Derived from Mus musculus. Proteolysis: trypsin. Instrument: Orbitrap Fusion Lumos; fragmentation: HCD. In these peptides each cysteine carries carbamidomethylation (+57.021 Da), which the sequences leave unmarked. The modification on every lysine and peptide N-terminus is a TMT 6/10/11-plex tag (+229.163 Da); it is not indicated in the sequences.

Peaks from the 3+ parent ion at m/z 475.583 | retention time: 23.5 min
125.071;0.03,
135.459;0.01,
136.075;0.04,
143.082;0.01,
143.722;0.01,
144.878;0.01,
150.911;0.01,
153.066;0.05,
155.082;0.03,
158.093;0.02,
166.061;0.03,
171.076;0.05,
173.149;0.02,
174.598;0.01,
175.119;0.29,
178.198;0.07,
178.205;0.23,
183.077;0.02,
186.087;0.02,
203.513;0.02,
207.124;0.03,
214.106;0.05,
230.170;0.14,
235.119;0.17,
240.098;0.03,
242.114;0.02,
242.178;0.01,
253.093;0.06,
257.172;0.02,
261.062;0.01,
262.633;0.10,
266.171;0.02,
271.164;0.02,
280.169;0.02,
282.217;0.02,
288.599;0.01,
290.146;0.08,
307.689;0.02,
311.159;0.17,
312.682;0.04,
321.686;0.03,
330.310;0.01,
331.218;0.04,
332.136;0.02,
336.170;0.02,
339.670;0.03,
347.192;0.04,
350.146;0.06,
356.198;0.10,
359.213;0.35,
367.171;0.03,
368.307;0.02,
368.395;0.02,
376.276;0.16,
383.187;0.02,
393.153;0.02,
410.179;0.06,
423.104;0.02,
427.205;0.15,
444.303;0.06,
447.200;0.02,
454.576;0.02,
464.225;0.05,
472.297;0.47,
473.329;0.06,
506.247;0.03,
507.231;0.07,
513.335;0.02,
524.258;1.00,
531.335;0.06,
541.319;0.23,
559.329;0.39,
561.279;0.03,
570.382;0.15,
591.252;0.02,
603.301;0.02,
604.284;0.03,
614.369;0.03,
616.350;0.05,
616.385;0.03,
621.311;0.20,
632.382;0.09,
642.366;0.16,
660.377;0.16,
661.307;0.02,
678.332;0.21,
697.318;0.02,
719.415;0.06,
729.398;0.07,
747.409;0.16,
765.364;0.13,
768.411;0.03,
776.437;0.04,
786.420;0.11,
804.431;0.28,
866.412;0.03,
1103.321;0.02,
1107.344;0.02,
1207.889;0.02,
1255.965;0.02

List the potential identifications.
ELSTSGPPHDR
How sure: very strong

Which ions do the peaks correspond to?
175.12 = y1, 290.15 = y2, 427.21 = y3, 214.11 = y3^2, 524.26 = y4, 262.63 = y4^2, 621.31 = y5, 311.16 = y5^2, 678.33 = y6, 339.67 = y6^2, 765.36 = y7, 383.19 = y7^2, 866.41 = y8, 359.21 = b1, 472.30 = b2, 559.33 = b3, 660.38 = b4, 747.41 = b5, 804.43 = b6, 158.09 = y1-NH3, 410.18 = y3-NH3, 506.25 = y4-H2O, 507.23 = y4-NH3, 603.30 = y5-H2O, 604.28 = y5-NH3, 661.31 = y6-NH3, 541.32 = b3-H2O, 642.37 = b4-H2O, 729.40 = b5-H2O, 786.42 = b6-H2O, 331.22 = a1, 444.30 = a2, 531.34 = a3, 632.38 = a4, 719.42 = a5, 776.44 = a6, 155.08 = int GP, 207.12 = int PH-CO, 235.12 = int PH, 242.11 = int SGP, 253.09 = int HD, 350.15 = int PHD, 447.20 = int PPHD, 230.17 = cleaved tag

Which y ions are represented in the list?
y1, y2, y3, y4, y5, y6, y7 and y8.

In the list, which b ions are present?
b1, b2, b3, b4, b5 and b6.